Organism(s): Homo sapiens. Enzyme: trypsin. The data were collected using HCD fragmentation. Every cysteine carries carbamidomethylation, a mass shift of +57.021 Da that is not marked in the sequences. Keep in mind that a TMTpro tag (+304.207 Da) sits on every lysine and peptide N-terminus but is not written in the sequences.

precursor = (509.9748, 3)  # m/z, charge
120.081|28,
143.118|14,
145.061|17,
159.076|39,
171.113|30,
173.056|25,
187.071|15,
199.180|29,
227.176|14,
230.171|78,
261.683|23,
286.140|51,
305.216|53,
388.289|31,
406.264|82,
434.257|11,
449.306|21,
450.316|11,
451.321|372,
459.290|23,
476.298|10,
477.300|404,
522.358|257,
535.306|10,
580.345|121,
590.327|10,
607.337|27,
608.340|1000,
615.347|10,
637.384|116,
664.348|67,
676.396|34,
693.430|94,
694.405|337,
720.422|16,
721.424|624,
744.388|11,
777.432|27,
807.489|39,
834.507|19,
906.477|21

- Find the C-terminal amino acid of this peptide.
  It is lysine (K).

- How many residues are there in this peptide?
  9 amino acid residues.

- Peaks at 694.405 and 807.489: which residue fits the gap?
  Spacing 113.084 -> leucine or isoleucine (L/I), residue mass 113.084.

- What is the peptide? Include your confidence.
  TAMLLGDAK (confidence 99%)

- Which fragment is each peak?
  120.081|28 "n/a",
143.118|14 "int LG-CO",
145.061|17 "int GD-CO",
159.076|39 "int DA-CO",
171.113|30 "int LG",
173.056|25 "int GD",
187.071|15 "int DA",
199.180|29 "int LL-CO",
227.176|14 "int LL",
230.171|78 "n/a",
261.683|23 "y2++",
286.140|51 "int LGD",
305.216|53 "intact tag",
388.289|31 "n/a",
406.264|82 "b1",
434.257|11 "n/a",
449.306|21 "a2",
450.316|11 "n/a",
451.321|372 "y1",
459.290|23 "b2-H2O",
476.298|10 "n/a",
477.300|404 "b2",
522.358|257 "y2",
535.306|10 "n/a",
580.345|121 "a3",
590.327|10 "b3-H2O",
607.337|27 "n/a",
608.340|1000 "b3",
615.347|10 "n/a",
637.384|116 "y3",
664.348|67 "n/a",
676.396|34 "y4-H2O",
693.430|94 "a4",
694.405|337 "y4",
720.422|16 "n/a",
721.424|624 "b4",
744.388|11 "n/a",
777.432|27 "n/a",
807.489|39 "y5",
834.507|19 "b5",
906.477|21 "n/a"